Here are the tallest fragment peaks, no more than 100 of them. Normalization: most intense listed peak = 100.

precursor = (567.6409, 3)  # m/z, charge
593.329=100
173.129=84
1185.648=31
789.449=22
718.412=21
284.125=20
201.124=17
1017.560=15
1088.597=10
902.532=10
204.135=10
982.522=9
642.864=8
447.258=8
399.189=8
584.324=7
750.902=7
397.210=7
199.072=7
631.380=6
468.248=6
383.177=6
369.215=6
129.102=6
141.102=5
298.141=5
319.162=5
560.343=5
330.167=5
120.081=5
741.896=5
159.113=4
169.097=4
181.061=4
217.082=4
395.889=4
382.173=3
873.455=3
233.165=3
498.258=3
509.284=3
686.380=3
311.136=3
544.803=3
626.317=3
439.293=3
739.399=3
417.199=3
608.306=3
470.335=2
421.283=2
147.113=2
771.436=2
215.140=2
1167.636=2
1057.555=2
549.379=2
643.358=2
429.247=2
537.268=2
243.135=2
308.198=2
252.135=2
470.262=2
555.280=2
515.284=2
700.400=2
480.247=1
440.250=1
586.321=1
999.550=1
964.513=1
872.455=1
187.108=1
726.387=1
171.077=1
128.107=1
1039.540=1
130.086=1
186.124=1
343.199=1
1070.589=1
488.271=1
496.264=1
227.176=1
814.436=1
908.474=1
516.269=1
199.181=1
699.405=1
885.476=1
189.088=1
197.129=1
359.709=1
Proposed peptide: SLESVPADLASAIKDGK
Chance of being right: 99%
Formula: C73H125N19O27
Calculated monoisotopic mass: 1699.8992 Da
Error: +1.0 ppm
Share of listed intensity explained: 82%
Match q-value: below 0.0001
Order taken from the database: S1-L2
Annotation: 147.113 y1 | 204.135 y2 | 319.162 y3 | 447.258 y4 | 560.343 y5 | 631.380 y6 | 718.412 y7 | 359.709 y7^2+ | 789.449 y8 | 902.532 y9 | 1017.560 y10 | 509.284 y10^2+ | 1088.597 y11 | 544.803 y11^2+ | 1185.648 y12 | 593.329 y12^2+ | 642.864 y13^2+ | 686.380 y14^2+ | 750.902 y15^2+ | 201.124 b2 | 330.167 b3 | 417.199 b4 | 516.269 b5 | 129.102 y1-18 | 130.086 y1-17 | 186.124 y2-18 | 187.108 y2-17 | 429.247 y4-18 | 700.400 y7-18 | 771.436 y8-18 | 999.550 y10-18 | 1070.589 y11-18 | 1167.636 y12-18 | 584.324 y12-18^2+ | 741.896 y15-18^2+ | 399.189 b4-18 | 498.258 b5-18 | 173.129 a2 | 488.271 a5 | 141.102 int. PA-28 | 169.097 int. PA | 189.088 int. ES-28 | 197.129 int. VP | 199.072 int. ES-18 | 215.140 int. LE-28 | 217.082 int. ES | 243.135 int. LE | 284.125 int. PAD | 343.199 int. LASA | 397.210 int. PADL | 468.248 int. PADLA | 555.280 int. PADLAS

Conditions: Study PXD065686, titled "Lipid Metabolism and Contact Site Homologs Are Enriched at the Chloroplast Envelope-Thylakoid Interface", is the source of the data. Taxonomy: Lathyrus oleraceus. Recorded for this sample: material: chloroplast membrane fraction; extract: sucrose gradient membrane fraction, in-gel tryptic digest. The sample was digested using trypsin. MS used: Orbitrap Eclipse.